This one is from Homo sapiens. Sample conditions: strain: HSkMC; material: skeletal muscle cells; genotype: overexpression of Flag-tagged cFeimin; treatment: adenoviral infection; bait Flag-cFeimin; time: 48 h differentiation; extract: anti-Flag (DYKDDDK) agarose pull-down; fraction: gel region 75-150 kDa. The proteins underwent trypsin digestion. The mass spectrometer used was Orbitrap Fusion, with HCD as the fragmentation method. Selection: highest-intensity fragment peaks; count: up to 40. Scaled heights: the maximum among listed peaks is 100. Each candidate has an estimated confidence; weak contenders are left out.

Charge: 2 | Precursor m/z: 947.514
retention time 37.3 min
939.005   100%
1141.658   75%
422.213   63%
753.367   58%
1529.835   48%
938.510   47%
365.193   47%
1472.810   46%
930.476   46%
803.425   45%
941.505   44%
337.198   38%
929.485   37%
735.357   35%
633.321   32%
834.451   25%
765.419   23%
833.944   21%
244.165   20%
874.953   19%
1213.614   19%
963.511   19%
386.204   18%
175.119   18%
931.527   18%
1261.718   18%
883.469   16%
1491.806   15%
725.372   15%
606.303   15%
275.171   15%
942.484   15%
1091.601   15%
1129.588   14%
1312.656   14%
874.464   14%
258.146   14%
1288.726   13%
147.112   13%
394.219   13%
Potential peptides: {"LGGHGPSFPLKGITEQQK": "99%"}
Formula: C85H136N24O25
Matched intensity: 78%
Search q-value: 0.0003
From protein: X-ray repair cross-complementing protein 5 (XRCC5, P13010)
Neutral mass: 1893.013 Da
Fragment assignments:
147.112  y1
258.146  y2-17
275.171  y2
337.198  a4
365.193  b4
386.204  y3-17
394.219  a5
422.213  b5
606.303  b7
633.321  y5
725.372  a8
735.357  b8-18
753.367  b8
765.419  y14(2+)
803.425  y7
833.944  y15(2+)
834.451  y15(2+) iso1
874.464  b17(2+)
931.527  y8
938.510  parent-18(2+)
939.005  parent-17(2+)
963.511  b10
1091.601  b11
1141.658  y10
1261.718  b13
1288.726  y11
1472.810  y13
1491.806  b15
1529.835  y14